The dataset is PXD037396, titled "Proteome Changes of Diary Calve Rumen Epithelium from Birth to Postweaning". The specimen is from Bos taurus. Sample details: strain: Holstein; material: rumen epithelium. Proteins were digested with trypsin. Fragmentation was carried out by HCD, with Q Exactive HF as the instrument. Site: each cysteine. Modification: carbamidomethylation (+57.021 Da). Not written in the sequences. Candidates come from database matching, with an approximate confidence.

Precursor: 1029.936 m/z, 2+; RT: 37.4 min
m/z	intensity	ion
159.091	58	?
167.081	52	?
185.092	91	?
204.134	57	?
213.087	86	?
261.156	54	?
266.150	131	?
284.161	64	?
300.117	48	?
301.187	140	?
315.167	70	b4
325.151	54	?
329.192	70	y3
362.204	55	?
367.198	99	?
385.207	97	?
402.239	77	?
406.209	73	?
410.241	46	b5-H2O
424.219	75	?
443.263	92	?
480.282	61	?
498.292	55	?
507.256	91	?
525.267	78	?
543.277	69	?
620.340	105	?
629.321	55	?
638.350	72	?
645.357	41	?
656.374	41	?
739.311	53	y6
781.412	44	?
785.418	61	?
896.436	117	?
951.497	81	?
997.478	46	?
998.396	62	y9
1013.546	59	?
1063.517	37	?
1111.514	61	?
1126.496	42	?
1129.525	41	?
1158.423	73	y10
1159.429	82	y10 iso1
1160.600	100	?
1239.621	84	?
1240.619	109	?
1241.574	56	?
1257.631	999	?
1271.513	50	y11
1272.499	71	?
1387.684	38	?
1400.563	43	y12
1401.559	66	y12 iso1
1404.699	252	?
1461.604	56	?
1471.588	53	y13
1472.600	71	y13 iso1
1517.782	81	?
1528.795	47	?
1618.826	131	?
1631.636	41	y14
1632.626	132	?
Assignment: GTVGICAELCSGDYSCPGR, probability 90%
Mods: only the fixed ones | Elemental formula: C82H131N25O31S3 | Matched intensity: 14% | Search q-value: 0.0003 | Protein match: Extracellular proteinase inhibitor (WFDC18, A0ABI0NXJ8) | Protein positions: 42-60 | Measured neutral mass: 2057.857 Da | Residues the ladder does not order: G1-G4, S11-D13, Y14-C16, P17-R19